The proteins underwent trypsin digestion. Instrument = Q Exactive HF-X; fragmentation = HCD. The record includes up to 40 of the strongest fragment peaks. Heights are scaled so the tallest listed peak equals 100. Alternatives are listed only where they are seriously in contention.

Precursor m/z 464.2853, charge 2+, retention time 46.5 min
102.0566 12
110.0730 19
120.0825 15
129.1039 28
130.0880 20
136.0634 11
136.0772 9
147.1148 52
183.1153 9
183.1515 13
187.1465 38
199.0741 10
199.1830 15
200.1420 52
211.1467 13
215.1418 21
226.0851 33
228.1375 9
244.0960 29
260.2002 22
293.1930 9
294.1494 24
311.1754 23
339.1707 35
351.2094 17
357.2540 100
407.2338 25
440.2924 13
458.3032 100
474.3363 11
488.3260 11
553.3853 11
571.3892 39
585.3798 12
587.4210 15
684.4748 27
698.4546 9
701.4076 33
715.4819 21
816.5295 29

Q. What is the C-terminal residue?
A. Lysine [K].

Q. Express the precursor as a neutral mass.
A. 926.556 Da, from (m/z − 1.00728) × 2.

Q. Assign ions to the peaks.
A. y1 +K at 147.1148, y2 +L at 260.2002, y3 +P at 357.2540, y4 +T at 458.3032, y5 +L at 571.3892, y6 +L at 684.4748, b2 +EN at 244.0960, y1-H2O at 129.1039, y1-NH3 at 130.0880, y4-H2O at 440.2924, b2-H2O at 226.0851, b3-H2O at 339.1707, a1 at 102.0566, PL-CO internal at 183.1515, LT-CO internal at 187.1465, NL-CO internal at 200.1420, PL internal at 211.1467, LT internal at 215.1418, NL internal at 228.1375

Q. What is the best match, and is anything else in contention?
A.
1. ENLLTPLK	0.99

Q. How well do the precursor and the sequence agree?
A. We calculate m/z 464.2791, so the error is +13.3 ppm.